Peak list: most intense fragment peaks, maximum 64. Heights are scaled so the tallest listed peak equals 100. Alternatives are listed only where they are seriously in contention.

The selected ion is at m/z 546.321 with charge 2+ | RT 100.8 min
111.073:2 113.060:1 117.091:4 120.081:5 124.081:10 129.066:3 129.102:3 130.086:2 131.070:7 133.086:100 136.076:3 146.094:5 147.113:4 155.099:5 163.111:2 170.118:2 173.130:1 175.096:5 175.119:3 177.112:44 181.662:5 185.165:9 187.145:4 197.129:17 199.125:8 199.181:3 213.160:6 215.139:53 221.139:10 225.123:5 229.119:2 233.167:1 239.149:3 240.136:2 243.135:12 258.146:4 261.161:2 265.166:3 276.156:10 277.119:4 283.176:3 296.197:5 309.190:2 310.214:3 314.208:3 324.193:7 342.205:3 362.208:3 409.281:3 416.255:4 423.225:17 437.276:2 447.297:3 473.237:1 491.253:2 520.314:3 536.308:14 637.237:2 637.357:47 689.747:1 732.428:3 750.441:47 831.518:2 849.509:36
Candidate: EIVLTLFEK
Confidence: confident, 99%
Close rivals: none found
Mods: none
Calculated monoisotopic mass: 1090.6274 Da
Protein match: NADH-quinone oxidoreductase subunit D (nuoD, P9WJH5)
Position in protein: 169-177
Protein's organism: Mycobacterium tuberculosis
Observed mass: 1090.627 Da
Stretches of unproven order: E1-I2
Ions assigned: y1 147.113; y2 276.156; y3 423.225; y4 536.308; y5 637.357; y6 750.441; y7 849.509; b2 243.135; b3 342.205; y1-18 129.102; y1-17 130.086; y2-18 258.146; y6-18 732.428; y7-18(2+) 416.255; b2-18 225.123; b3-18 324.193; b4-18 437.276; a2 215.139; a3 314.208; internal-IV-28 185.165; internal-IV 213.160; internal-LF-28 233.167; internal-LF 261.161; internal-FE 277.119; internal-TLF 362.208; internal-TLFE 491.253; Imm-F 120.081

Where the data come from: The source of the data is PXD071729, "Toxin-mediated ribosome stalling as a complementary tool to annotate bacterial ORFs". The sample was sourced from Mycobacterium tuberculosis H37Rv. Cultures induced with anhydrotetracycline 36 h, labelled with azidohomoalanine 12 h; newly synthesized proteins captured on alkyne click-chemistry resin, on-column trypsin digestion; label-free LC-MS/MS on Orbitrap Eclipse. Digested with trypsin. The mass spectrometer was Orbitrap Eclipse.